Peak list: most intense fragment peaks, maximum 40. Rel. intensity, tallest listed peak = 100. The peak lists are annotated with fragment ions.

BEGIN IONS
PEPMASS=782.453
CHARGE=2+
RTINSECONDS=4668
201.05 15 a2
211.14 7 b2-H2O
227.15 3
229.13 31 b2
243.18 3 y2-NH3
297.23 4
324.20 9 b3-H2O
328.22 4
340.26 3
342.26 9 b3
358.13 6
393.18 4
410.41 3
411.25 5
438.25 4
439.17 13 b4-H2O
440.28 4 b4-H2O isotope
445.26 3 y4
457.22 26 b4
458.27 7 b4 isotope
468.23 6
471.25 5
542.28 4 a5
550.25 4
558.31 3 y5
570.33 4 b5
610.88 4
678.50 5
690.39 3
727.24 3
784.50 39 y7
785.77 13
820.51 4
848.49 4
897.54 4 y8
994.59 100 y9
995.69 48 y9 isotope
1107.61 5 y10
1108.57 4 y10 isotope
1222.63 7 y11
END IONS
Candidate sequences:
  EVLDIPLPELQGLK (99%)
Theoretical neutral mass: 1562.8920 Da | Intensity explained: 80% | Precursor neutral mass: 1562.891 Da | Cleavage: one end was not made by the enzyme | Residues the ladder does not order: E1-V2, P8-E9, Q11-K14

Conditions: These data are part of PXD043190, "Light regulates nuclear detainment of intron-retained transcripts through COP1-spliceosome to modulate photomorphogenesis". The specimen is from Arabidopsis thaliana. The sample: genotype: DCS5 overexpression (YFP tag); treatment: immunoprecipitation bait DCS5 (YFP tag). The proteins had been digested by trypsin. Instrument = Orbitrap Fusion; fragmentation = HCD. The fragment scans are low resolution (about ±0.5 m/z).